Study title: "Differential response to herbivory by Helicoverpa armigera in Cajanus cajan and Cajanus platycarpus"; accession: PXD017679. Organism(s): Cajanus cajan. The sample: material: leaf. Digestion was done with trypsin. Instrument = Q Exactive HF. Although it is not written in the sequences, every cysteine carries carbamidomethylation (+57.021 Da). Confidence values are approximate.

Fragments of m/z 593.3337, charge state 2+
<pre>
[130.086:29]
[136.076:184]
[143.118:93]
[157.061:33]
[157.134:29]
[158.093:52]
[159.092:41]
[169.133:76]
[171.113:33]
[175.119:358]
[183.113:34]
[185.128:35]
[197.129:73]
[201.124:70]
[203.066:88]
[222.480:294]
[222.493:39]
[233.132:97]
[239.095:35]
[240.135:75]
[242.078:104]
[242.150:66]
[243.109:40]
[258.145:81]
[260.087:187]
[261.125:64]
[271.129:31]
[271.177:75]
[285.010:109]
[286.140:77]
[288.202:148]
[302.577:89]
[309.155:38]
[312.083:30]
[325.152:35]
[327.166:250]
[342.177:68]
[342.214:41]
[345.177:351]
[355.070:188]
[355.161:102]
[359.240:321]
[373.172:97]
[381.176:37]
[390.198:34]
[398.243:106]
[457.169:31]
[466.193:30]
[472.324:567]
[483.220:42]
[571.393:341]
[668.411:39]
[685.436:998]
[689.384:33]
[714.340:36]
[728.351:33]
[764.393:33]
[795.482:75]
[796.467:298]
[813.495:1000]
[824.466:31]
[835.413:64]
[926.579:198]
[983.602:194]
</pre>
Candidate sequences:
1. SN[Deamidated]GLQNVLALR	0.98
Mods: deamidation on N2
Calculated monoisotopic mass: 1184.6513 Da
Cleavages seen: 9 of 10
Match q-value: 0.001
Source protein: Methylenetetrahydrofolate reductase (KK1_032039, A0A151RV29)
What each peak is:
m/z 813.495: y7
m/z 685.436: y6
m/z 472.324: y4
m/z 175.119: y1
m/z 345.177: a4
m/z 571.393: y5
m/z 359.240: y3
m/z 796.467: y7-17
m/z 926.579: y8
m/z 983.602: y9
m/z 260.087: b3
m/z 288.202: y2
m/z 398.243: int NVLA
m/z 242.078: b3-18
m/z 355.161: b4-18
m/z 373.172: b4
m/z 143.118: int GL-28
m/z 203.066: b2
m/z 286.140: int N[Deamidated]GL
m/z 271.177: y2-17
m/z 342.177: int QNV
m/z 242.150: int LQ
m/z 158.093: y1-17
m/z 483.220: b5-18
m/z 342.214: y3-17
m/z 243.109: int QN
m/z 668.411: y6-17
m/z 714.340: b7
m/z 185.128: int LA
m/z 171.113: int GL
m/z 157.134: int LA-28